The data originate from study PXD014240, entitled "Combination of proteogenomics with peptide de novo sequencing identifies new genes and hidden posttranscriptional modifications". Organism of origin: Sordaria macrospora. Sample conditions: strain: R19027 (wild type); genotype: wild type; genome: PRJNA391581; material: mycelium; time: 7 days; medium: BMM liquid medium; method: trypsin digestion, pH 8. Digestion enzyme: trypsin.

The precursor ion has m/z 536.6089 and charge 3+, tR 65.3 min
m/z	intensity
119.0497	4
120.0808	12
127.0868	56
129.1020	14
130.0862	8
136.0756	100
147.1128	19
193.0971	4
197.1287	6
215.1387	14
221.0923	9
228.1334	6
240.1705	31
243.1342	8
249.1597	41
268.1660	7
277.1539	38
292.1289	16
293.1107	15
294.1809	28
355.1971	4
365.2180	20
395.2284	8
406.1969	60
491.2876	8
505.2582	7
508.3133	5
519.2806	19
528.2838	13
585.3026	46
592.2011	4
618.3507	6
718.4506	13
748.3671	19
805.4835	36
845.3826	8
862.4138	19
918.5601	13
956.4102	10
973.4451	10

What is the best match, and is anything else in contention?
LYEIVQNYGYAFK (near certain)

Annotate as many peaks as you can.
immonium F 120.0808, y1-H2O 129.1020, y1-NH3 130.0862, immonium Y 136.0756, y1 147.1128, int. YG-CO 193.0971, int. EI-CO 215.1387, int. YG 221.0923, int. VQ 228.1334, int. EI 243.1342, a2 249.1597, b2 277.1539, int. GYA 292.1289, int. YE 293.1107, y2 294.1809, y3 365.2180, b3 406.1969, a4 491.2876, b4 519.2806, y4 528.2838, y5 585.3026, b5 618.3507, y6 748.3671, y7-NH3 845.3826, y7 862.4138, y8-NH3 973.4451